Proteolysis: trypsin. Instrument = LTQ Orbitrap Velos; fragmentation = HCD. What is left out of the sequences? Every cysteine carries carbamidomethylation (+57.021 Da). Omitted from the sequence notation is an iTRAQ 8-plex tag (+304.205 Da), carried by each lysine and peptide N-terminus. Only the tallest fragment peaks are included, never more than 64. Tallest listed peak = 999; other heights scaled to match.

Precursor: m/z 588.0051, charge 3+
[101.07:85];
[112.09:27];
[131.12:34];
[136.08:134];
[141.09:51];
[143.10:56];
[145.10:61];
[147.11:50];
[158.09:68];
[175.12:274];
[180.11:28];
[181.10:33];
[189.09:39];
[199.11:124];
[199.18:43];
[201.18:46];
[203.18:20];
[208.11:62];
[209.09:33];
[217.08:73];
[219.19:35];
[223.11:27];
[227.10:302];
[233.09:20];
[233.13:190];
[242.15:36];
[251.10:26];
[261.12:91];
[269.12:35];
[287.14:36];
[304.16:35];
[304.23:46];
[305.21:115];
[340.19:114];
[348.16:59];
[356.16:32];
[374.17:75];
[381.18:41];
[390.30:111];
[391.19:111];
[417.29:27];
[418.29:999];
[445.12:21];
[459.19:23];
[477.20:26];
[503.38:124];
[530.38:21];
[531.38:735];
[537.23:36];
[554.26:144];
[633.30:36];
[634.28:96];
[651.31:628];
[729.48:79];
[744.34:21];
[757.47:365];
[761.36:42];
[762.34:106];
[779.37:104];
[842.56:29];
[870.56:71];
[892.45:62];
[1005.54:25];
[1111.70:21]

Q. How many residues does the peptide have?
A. It contains 12 residues.

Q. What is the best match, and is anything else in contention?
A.
  LLPELLQPYSER	0.99

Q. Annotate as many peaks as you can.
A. {"175.12": "y1", "304.16": "y2", "391.19": "y3", "554.26": "y4", "651.31": "y5", "779.37": "y6", "892.45": "y7", "1005.54": "y8", "418.29": "b1", "531.38": "b2", "757.47": "b4", "870.56": "b5", "1111.70": "b7", "158.09": "y1-NH3", "287.14": "y2-NH3", "374.17": "y3-NH3", "537.23": "y4-NH3", "633.30": "y5-H2O", "634.28": "y5-NH3", "761.36": "y6-H2O", "762.34": "y6-NH3", "381.18": "y6-H2O++", "390.30": "a1", "503.38": "a2", "729.48": "a4", "842.56": "a5", "189.09": "internal SE-CO", "199.11": "internal PE-CO", "209.09": "internal PE-H2O", "217.08": "internal SE", "223.11": "internal YS-CO", "227.10": "internal PE", "233.09": "internal YS-H2O", "233.13": "internal PY-CO", "242.15": "internal LQ", "251.10": "internal YS", "261.12": "internal PY", "340.19": "internal LPE", "348.16": "internal PYS", "477.20": "internal PYSE", "101.07": "immonium Q", "112.09": "immonium R-NH3", "136.08": "immonium Y", "305.21": "tag ion"}

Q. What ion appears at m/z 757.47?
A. m/z 757.47: b4, the first 4 residues (LLPE), charge 1+.